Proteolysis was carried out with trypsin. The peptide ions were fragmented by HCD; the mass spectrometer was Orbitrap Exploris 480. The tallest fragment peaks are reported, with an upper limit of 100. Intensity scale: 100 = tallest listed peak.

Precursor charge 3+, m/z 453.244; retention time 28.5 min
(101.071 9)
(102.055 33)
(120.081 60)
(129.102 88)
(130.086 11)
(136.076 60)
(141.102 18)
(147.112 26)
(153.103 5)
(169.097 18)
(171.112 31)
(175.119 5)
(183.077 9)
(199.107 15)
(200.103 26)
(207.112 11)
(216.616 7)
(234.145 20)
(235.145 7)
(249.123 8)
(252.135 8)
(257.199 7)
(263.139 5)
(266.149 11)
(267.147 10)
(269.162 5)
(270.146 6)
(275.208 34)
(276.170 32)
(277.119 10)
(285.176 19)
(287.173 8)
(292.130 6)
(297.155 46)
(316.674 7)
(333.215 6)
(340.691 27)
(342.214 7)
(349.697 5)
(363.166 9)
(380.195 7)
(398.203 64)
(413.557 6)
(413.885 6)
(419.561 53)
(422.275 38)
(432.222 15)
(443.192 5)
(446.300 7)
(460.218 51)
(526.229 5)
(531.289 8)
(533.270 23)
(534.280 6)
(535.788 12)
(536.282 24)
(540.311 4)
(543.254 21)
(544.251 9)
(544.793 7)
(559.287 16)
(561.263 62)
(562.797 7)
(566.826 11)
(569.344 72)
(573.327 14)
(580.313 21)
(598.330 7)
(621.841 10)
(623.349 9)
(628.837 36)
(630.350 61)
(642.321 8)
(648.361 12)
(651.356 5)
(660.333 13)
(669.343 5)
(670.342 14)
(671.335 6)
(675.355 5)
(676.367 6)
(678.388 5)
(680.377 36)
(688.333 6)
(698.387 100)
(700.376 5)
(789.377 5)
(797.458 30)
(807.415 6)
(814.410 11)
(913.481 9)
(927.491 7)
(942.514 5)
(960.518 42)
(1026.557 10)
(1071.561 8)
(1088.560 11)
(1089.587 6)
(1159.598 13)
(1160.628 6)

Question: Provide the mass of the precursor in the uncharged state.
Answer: A neutral mass of 1356.710 Da follows from (m/z − 1.00728) × 3.

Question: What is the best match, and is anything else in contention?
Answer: TPAQYVEFFKK
Certainty: almost certain

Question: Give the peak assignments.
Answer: 147.112 -> y1+ | 275.208 -> y2+ | 422.275 -> y3+ | 569.344 -> y4+ | 285.176 -> y4++ | 698.387 -> y5+ | 349.697 -> y5++ | 797.458 -> y6+ | 960.518 -> y7+ | 544.793 -> y8++ | 580.313 -> y9++ | 628.837 -> y10++ | 419.561 -> y10+++ | 199.107 -> b2+ | 270.146 -> b3+ | 398.203 -> b4+ | 561.263 -> b5+ | 660.333 -> b6+ | 789.377 -> b7+ | 129.102 -> y1-H2O+ | 130.086 -> y1-NH3+ | 257.199 -> y2-H2O+ | 680.377 -> y5-H2O+ | 340.691 -> y5-H2O++ | 942.514 -> y7-H2O+ | 535.788 -> y8-H2O++ | 536.282 -> y8-NH3++ | 252.135 -> b3-H2O+ | 380.195 -> b4-H2O+ | 543.254 -> b5-H2O+ | 642.321 -> b6-H2O+ | 171.112 -> a2+ | 533.270 -> a5+ | 141.102 -> int PA-CO | 169.097 -> int PA | 200.103 -> int AQ | 235.145 -> int YV-CO | 249.123 -> int EF-CO | 263.139 -> int YV | 276.170 -> int FK | 277.119 -> int EF | 292.130 -> int QY | 297.155 -> int PAQ | 363.166 -> int AQY | 460.218 -> int PAQY | 559.287 -> int PAQYV | 688.333 -> int PAQYVE | 101.071 -> Imm-Q | 102.055 -> Imm-E | 120.081 -> Imm-F | 136.076 -> Imm-Y